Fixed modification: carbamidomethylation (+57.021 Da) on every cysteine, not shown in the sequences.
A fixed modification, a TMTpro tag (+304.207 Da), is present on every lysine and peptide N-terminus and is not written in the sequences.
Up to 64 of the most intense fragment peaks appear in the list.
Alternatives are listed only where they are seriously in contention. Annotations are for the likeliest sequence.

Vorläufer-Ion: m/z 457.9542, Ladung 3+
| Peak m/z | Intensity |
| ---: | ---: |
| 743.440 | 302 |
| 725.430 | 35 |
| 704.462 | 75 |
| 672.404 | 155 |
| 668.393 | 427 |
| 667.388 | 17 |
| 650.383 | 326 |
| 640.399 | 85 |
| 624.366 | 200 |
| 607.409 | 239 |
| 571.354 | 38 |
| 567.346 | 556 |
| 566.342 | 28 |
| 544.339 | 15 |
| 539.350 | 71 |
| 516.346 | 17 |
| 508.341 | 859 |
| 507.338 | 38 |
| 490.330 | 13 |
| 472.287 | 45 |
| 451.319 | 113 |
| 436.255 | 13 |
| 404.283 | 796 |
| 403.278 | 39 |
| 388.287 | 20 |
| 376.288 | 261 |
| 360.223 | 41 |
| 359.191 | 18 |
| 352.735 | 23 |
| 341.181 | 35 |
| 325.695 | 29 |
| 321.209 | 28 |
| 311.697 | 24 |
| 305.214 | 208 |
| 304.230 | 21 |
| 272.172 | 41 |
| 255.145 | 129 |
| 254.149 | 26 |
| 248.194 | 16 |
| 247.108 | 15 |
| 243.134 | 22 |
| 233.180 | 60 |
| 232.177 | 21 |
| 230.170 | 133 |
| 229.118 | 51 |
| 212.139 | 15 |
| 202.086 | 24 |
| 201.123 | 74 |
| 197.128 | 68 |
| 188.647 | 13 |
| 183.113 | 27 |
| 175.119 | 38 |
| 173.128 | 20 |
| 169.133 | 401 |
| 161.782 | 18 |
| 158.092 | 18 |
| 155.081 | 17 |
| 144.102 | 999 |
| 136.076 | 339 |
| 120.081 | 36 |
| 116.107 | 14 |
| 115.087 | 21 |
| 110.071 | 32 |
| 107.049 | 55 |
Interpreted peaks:
- y2, 508.34
- b1, 404.28
- b2, 567.35
- b3, 668.39
- PV-CO internal, 169.13
- immonium Y, 136.08
- b3-H2O, 650.38
- a1, 376.29
- y3, 607.41
- intact tag, 305.21
- y1, 451.32
- a3, 640.40
- y4, 704.46
- a2, 539.35
- PV internal, 197.13
- PVG internal, 254.15
- y4++, 352.74
- y2-H2O, 490.33
Possible sequences: {"VYTPVGK": "99%"}
PTMs: only the fixed ones
Molecular formula: C52[13C]14H108N10[15N]4O16
Matched intensity: 61%
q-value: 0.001
Observed mass: 1370.841 Da

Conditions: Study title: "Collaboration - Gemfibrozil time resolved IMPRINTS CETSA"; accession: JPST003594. Source species: Homo sapiens. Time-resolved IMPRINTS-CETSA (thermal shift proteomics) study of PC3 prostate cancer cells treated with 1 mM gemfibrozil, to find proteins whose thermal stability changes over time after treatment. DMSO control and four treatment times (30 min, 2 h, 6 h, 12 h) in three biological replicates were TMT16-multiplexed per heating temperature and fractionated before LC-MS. Sample details: strain: PC3; fraction: 17. Cleaved with trypsin. Fragmentation: HCD; instrument: Q Exactive.